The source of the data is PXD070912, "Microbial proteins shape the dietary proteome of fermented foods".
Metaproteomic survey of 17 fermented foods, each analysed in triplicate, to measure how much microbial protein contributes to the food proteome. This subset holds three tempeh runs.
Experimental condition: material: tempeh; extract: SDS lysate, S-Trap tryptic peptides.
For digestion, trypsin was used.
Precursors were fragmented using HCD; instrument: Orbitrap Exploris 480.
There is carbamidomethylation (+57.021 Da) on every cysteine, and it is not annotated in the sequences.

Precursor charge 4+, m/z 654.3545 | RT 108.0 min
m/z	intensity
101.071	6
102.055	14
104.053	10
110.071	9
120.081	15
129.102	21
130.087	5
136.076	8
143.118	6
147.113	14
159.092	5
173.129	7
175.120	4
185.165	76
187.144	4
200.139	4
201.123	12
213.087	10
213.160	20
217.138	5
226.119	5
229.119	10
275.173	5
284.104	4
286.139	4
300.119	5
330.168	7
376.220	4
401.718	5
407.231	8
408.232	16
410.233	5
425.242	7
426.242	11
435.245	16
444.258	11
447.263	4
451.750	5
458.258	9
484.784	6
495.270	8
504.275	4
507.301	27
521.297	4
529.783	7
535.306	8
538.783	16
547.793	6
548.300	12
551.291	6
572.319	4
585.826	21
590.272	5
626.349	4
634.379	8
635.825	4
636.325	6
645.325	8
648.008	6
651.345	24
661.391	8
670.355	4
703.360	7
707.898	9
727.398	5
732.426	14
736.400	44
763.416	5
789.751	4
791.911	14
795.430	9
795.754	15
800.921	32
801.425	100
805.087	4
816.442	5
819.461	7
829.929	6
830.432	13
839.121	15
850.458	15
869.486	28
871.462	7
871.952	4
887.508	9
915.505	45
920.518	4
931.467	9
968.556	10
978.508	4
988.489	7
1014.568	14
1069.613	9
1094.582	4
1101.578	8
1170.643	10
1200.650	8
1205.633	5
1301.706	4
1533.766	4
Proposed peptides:
  VINDRFGIVEGLMTTVHAITATQK | high, 99%
Mods: none
Molecular formula: C115H192N32O35S
Precursor error: -2.3 ppm
Backbone bonds with an ion: 20 of 23
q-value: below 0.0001
Fragment matches: y22(3+) (801.43); a2 (185.17); b8 (915.51); y14(2+) (736.40); y15(2+) (800.92); y8 (869.49); y12(2+) (651.35); y11(2+) (585.83); y1-18 (129.10); b2 (213.16); y8(2+) (435.25); immonium F (120.08); y23(3+) (839.12); y16(2+) (850.46); immonium E (102.06); y7 (732.43); y1 (147.11); y15-18(2+) (791.91); b9 (1014.57); y5 (548.30); internal TV (201.12); y8-18(2+) (426.24); immonium M (104.05); internal VE (229.12); y11 (1170.64); y9 (968.56); immonium H (110.07); y13(2+) (707.90); y10 (1069.61); b8(2+) (458.26); a8 (887.51); y6 (661.39); b11 (1200.65); y10(2+) (535.31); internal TV-28 (173.13); immonium Q (101.07); y9(2+) (484.78); y1-17 (130.09); y2 (275.17); b6-18 (727.40); y21(3+) (763.42); b7(2+) (401.72); y12 (1301.71); y4 (447.26); y3 (376.22); internal VEG (286.14); b10(2+) (572.32)